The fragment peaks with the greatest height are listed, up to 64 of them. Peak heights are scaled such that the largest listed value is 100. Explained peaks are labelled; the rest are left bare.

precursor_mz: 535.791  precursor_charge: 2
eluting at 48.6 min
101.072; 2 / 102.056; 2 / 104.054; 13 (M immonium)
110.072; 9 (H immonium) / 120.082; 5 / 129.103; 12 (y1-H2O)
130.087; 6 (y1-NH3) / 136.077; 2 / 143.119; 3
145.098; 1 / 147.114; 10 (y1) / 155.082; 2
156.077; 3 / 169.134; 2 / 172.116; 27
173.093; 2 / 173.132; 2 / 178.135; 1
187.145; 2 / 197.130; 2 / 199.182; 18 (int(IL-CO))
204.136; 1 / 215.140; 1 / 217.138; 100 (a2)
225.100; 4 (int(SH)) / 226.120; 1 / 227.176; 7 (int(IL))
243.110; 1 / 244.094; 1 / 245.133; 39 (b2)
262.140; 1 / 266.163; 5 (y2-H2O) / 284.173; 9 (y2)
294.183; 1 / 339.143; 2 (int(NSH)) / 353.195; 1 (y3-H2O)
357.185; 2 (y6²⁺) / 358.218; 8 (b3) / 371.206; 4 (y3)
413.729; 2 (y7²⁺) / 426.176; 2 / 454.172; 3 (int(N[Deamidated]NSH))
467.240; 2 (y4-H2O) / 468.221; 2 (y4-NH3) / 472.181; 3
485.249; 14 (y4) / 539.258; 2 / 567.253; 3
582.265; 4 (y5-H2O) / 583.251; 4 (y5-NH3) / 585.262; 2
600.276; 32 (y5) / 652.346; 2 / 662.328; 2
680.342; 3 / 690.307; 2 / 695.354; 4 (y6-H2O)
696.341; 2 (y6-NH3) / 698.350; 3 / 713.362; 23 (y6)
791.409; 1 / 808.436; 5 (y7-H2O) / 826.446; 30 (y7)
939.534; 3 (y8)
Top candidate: MILLN[Deamidated]NSHK, 99%
Modified residues: deamidation on N5 | Formula: C46H79N13O14S | Monoisotopic mass: 1069.5590 Da | Intensity explained: 80% | Bond coverage: 8 of 8 | Protein match: Glycine N-acyltransferase-like protein 1 (GLYATL1, Q969I3) | Taxon: Homo sapiens | Precursor neutral mass: 1069.567 Da | Residues whose order the peaks leave open: none

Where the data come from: The sample derives from Homo sapiens. Experimental condition: method: Q Exactive, LC-MS/MS. Proteolytic enzyme: trypsin. Fragmented using HCD.